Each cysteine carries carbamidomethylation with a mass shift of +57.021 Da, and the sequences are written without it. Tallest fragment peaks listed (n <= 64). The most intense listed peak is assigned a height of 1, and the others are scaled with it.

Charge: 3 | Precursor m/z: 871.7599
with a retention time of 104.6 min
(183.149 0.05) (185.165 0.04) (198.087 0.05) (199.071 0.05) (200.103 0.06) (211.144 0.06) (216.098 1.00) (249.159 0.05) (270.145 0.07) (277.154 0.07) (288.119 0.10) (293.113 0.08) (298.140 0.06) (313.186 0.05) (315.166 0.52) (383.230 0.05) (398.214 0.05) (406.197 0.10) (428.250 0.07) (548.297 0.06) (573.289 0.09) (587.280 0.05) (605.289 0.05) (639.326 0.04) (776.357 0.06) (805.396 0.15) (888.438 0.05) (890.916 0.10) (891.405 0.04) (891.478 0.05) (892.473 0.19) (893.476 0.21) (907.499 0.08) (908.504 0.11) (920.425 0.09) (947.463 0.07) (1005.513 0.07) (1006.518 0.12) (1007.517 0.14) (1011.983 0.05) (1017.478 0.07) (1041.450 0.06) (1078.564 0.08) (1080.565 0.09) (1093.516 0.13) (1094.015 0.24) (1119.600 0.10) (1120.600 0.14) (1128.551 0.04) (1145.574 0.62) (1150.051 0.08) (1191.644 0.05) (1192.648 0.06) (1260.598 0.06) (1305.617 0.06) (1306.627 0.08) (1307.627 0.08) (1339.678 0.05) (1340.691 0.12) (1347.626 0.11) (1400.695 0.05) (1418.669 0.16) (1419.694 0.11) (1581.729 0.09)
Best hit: TNVLYELAQYASDPKDQENMRK (99%)
Modifications: none | Chemical formula: C112H177N31O39S | Error: +1.5 ppm | Matched intensity: 60% | Cleavages seen: 14 of 21 | Order taken from the database: T1-N2, A8-Q9, P14-K15, Q17-E18, N19-K22
Assigned peaks:
b2: 216.098
y9: 1145.574
b3: 315.166
y18++ 13C: 1094.015
y12: 1418.669
y6: 805.396
y18++: 1093.516
y11: 1347.626
int. LYE: 406.197
y15++: 890.916
y7: 920.425
y9++: 573.289
y13: 1581.729
y19++: 1150.051
int. YE: 293.113
b4: 428.250
y16++: 947.463
int. LY: 277.154
int. AQ: 200.103
y10: 1260.598
y4: 548.297
b3-NH3: 298.140
int. LY-CO: 249.159
b2-H2O: 198.087
y17++: 1011.983
b2-NH3: 199.071
int. LAQ: 313.186
y9-NH3: 1128.551

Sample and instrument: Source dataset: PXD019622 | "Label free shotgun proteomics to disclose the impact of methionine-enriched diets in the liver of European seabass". The specimen is from Dicentrarchus labrax. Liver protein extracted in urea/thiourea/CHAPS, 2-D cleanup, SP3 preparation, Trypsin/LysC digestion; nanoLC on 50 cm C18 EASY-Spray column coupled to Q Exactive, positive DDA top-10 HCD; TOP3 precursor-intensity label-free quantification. The sample: material: liver; time: 85 days of feeding. Proteins were digested with trypsin. For these measurements the instrument was Q Exactive.